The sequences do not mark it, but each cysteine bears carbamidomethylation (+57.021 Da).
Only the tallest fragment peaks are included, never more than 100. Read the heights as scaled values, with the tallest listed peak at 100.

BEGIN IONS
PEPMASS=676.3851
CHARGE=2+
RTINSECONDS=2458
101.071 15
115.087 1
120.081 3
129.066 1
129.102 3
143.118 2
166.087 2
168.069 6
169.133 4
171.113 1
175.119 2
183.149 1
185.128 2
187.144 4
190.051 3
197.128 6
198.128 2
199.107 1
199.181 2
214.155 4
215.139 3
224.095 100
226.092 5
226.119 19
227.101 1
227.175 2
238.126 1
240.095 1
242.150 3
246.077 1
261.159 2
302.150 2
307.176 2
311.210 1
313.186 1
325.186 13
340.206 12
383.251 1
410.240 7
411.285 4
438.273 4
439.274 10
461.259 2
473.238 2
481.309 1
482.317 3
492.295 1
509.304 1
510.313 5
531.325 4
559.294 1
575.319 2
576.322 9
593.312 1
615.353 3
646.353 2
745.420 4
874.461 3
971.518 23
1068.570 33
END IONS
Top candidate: GLIPPEVDSVAVR
Conf.: 0.99
Precursor error: +3.6 ppm
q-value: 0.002
Protein: Cytosolic endo-beta-N-acetylglucosaminidase (Engase, Q8BX80)
Taxon: Mus musculus
Neutral mass: 1350.756 Da
Annotated peaks: 1068.570: y10, 971.518: y9, 745.420: y7, 531.325: y5, 874.461: y8, 646.353: y6, 175.119: y1, 143.118: a2, 171.113: b2

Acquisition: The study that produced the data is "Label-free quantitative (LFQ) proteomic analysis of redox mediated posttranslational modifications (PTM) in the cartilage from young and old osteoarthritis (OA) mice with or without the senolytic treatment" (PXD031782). Organism(s): Mus musculus. Conditions of this sample: strain: C57BL/6; material: knee joint cartilage; health: osteoarthritis (anterior cruciate ligament transection). Proteolysis: trypsin. MS used: Q Exactive HF.